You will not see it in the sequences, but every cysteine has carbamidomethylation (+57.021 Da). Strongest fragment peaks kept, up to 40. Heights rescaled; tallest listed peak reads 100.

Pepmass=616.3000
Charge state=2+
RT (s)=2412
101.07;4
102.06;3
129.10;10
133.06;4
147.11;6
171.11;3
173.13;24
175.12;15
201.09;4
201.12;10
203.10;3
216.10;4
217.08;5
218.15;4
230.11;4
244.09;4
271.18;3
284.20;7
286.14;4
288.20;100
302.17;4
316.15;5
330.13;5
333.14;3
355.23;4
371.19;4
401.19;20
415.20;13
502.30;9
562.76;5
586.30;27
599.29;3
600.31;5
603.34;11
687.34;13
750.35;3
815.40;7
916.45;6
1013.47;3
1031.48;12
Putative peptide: SIDTQTPGGAER
Posterior probability: 0.99
Modifications: none | Elemental formula: C49H82N16O21 | Precursor mass error: +1.1 ppm | Cleavages seen: 6 of 11 | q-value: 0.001
Fragment assignments:
| m/z | ion |
|---|---|
| 175.12 | y1 |
| 586.30 | y6 |
| 687.34 | y7 |
| 815.40 | y8 |
| 916.45 | y9 |
| 1031.48 | y10 |
| 201.12 | b2 |
| 316.15 | b3 |
| 1013.47 | y10-H2O |
| 173.13 | a2 |
| 101.07 | immonium Q |
| 102.06 | immonium E |

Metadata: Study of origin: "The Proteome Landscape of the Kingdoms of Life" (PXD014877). The sample: organism: Gallus gallus; fraction: high-pH fraction 7. Cleaved with trypsin. Spectra were acquired by HCD fragmentation; the instrument was Q Exactive.